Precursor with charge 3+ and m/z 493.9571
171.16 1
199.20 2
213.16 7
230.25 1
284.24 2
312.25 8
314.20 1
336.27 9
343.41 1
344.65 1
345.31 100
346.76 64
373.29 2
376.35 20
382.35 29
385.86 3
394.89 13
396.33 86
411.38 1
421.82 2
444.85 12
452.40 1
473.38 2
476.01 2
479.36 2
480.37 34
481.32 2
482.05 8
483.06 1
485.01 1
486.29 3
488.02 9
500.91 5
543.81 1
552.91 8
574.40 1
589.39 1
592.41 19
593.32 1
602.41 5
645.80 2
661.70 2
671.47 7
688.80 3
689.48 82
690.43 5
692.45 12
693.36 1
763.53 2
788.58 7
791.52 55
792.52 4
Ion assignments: 336.27 (y4-H2O++), 345.31 (y4++), 346.76 (b4++), 376.35 (y1), 385.86 (y5-H2O++), 394.89 (y5++), 396.33 (b5++), 444.85 (b6++), 473.38 (y2-H2O), 480.37 (b2), 481.32 (b2 isotope), 486.29 (b7-H2O++), 488.02 (precursor-H2O+++), 500.91 (y7++), 552.91 (b8++), 592.41 (y3), 593.32 (y3 isotope), 671.47 (y4-H2O), 689.48 (y4), 690.43 (y4 isotope), 692.45 (b4), 693.36 (b4 isotope), 788.58 (y5), 791.52 (b5), 792.52 (b5 isotope)
Proposed peptide: (+229.16)-LHPDVPTDK(+229.16) [99%]
Precursor mass error: -0.3 ppm
Bond coverage: 5 of 8
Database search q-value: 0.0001
Protein: BCL-6 corepressor (BCOR, Q6W2J9)
Species: Homo sapiens
Stretches of unproven order: L1-H2, P3-D4, T7-D8

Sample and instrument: Source species: Homo sapiens. Proteolytic enzyme: trypsin. Instrument: Orbitrap Fusion Lumos, CID. Expect fragment mass errors of up to 0.5 m/z.